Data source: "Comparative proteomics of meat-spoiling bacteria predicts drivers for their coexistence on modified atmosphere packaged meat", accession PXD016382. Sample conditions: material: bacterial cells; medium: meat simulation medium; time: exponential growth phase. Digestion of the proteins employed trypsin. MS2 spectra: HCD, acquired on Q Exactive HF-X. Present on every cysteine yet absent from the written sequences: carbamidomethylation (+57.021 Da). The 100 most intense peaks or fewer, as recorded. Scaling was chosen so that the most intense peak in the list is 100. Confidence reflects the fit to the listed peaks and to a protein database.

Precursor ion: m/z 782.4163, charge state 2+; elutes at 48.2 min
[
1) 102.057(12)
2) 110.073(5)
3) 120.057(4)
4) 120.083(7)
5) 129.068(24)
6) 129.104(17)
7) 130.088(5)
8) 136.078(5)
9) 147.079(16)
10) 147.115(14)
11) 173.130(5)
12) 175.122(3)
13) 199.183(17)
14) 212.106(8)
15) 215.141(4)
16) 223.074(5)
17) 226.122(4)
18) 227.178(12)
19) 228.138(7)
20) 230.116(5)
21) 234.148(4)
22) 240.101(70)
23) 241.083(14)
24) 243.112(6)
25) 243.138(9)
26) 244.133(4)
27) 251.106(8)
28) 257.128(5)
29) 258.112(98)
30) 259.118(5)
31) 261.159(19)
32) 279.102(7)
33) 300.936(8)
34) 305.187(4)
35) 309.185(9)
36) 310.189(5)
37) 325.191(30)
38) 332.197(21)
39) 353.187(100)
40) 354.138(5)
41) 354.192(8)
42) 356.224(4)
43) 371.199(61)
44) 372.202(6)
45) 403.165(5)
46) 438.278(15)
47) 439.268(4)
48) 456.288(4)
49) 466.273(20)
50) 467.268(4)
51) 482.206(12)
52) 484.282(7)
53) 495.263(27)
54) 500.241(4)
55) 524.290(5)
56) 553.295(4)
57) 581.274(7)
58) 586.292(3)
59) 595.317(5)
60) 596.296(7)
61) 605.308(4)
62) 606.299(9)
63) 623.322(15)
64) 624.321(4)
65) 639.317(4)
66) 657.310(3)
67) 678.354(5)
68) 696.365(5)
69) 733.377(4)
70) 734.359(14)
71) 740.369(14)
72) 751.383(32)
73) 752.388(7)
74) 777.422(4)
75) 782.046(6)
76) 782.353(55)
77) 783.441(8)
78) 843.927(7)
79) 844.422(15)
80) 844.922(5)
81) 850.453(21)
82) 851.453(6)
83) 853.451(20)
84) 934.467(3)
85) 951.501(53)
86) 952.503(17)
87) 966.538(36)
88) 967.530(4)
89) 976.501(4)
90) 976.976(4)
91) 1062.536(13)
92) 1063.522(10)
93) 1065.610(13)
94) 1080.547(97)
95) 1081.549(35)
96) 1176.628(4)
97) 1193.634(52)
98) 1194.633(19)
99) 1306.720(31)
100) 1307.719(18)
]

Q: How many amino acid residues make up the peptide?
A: Length: 13 residues.

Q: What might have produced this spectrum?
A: EQLIETVQQYANK (secure, 99%)

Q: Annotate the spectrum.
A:
* 102.057 = a1
* 129.104 = y1-H2O
* 130.088 = y1-NH3
* 136.078 = immonium Y
* 147.115 = y1
* 199.183 = internal LI-CO
* 215.141 = internal IE-CO
* 227.178 = internal LI
* 228.138 = internal VQ
* 230.116 = a2
* 240.101 = b2-H2O
* 241.083 = b2-NH3
* 243.138 = internal IE
* 244.133 = y2-NH3
* 257.128 = internal QQ
* 258.112 = b2
* 259.118 = b2 isotope
* 261.159 = y2
* 332.197 = y3
* 353.187 = b3-H2O
* 354.192 = b3-H2O isotope
* 356.224 = internal LIE
* 371.199 = b3
* 372.202 = b3 isotope
* 456.288 = a4
* 466.273 = b4-H2O
* 484.282 = b4
* 495.263 = y4
* 595.317 = b5-H2O
* 596.296 = b5-NH3
* 606.299 = y5-NH3
* 623.322 = y5
* 624.321 = y5 isotope
* 696.365 = b6-H2O
* 734.359 = y6-NH3
* 751.383 = y6
* 752.388 = y6 isotope
* 850.453 = y7
* 851.453 = y7 isotope
* 934.467 = y8-NH3
* 951.501 = y8
* 952.503 = y8 isotope
* 1062.536 = y9-H2O
* 1063.522 = y9-NH3
* 1080.547 = y9
* 1081.549 = y9 isotope
* 1193.634 = y10
* 1194.633 = y10 isotope
* 1306.720 = y11
Probably co-isolated: EQNQVLLTDTTFR, 2+, precursor 782.91. Ions: y1 175.122, y4 524.290, y5 639.317, y6 740.369, y7 853.451, y8 966.538, y9 1065.610, y11 1307.719